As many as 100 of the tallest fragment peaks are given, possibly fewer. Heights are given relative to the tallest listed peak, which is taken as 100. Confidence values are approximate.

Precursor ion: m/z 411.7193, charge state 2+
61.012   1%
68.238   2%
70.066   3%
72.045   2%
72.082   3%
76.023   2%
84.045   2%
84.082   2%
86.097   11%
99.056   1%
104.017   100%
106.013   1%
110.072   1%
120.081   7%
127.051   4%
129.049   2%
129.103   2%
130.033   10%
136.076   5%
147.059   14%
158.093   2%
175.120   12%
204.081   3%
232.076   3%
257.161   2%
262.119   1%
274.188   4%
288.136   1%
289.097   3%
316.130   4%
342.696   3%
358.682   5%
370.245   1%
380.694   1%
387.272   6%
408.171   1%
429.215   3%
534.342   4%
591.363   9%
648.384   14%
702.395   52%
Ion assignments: 72.082 imm. V, 86.097 imm. L/I, 120.081 imm. F, 147.059 a_1+, 158.093 y_1-NH3+, 175.120 y_1+, 204.081 a_2+, 232.076 b_2+, 257.161 y_2-NH3+, 262.119 int. GGF, 274.188 y_2+, 289.097 b_3+, 370.245 y_3-NH3+, 387.272 y_3+, 534.342 y_4+, 591.363 y_5+, 648.384 y_6+
Plausible peptides: {"C[Propionamide]GGFLVR": "90%"}
Mods: propionamide on C1
Chemical formula: C36H59N11O9S
Intensity explained: 32%
Cleavages seen: 6 of 6
From protein: Cathepsin G (CTSG, P08311)
Protein's organism: Homo sapiens
Precursor neutral mass: 821.424 Da

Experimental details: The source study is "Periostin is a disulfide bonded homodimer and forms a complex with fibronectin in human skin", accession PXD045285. Organism of origin: Homo sapiens. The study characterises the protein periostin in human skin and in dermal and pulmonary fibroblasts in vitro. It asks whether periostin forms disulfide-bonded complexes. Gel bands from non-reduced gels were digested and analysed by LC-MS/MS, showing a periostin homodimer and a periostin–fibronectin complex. Experimental condition: material: pulmonary fibroblasts; fraction: gel band 7; extract: silver-stained gel band, in-gel tryptic digest. Digestion: trypsin. Instrument: Orbitrap Eclipse, HCD.